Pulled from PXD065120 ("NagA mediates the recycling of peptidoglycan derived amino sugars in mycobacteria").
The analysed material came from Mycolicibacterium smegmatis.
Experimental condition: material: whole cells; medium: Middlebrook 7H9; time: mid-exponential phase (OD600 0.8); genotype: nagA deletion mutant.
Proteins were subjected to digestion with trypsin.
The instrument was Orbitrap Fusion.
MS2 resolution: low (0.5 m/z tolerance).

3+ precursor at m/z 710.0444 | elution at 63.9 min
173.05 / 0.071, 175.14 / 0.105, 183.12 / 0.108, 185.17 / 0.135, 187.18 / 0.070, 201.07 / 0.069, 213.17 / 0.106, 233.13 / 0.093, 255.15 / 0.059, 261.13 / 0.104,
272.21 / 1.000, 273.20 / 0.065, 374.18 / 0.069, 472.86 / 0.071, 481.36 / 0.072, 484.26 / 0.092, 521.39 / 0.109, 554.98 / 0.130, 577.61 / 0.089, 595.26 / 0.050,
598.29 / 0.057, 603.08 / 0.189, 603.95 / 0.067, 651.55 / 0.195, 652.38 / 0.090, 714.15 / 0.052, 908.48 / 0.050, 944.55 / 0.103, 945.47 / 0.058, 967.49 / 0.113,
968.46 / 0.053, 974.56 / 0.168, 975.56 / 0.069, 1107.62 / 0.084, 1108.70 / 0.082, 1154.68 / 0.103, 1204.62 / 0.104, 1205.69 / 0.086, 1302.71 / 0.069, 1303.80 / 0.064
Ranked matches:
1. VSIGTHPHDPLPYLLTDPR (good)
Precursor mass error: +0.0 ppm
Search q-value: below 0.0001
Source protein: Enhanced intracellular survival protein (MSMEG_3513, A0QY29)
Location: 263-281
Taxon: Mycolicibacterium smegmatis
Neutral mass: 2127.111 Da
Order not shown by the fragments: V1-S2, I3-H6, P7-D9, P12-D17
Marked peaks:
173.05 / 0.071 = ?, 175.14 / 0.105 = y1, 183.12 / 0.108 = ?, 185.17 / 0.135 = ?, 187.18 / 0.070 = b2, 201.07 / 0.069 = ?, 213.17 / 0.106 = ?, 233.13 / 0.093 = ?, 255.15 / 0.059 = y2-NH3, 261.13 / 0.104 = ?,
272.21 / 1.000 = y2, 273.20 / 0.065 = ?, 374.18 / 0.069 = ?, 472.86 / 0.071 = b9++, 481.36 / 0.072 = ?, 484.26 / 0.092 = ?, 521.39 / 0.109 = b10++, 554.98 / 0.130 = ?, 577.61 / 0.089 = b11++, 595.26 / 0.050 = b6,
598.29 / 0.057 = ?, 603.08 / 0.189 = ?, 603.95 / 0.067 = ?, 651.55 / 0.195 = ?, 652.38 / 0.090 = ?, 714.15 / 0.052 = ?, 908.48 / 0.050 = ?, 944.55 / 0.103 = b9, 945.47 / 0.058 = b9 isotope, 967.49 / 0.113 = ?,
968.46 / 0.053 = ?, 974.56 / 0.168 = y8, 975.56 / 0.069 = y8 isotope, 1107.62 / 0.084 = ?, 1108.70 / 0.082 = ?, 1154.68 / 0.103 = b11, 1204.62 / 0.104 = ?, 1205.69 / 0.086 = ?, 1302.71 / 0.069 = ?, 1303.80 / 0.064 = ?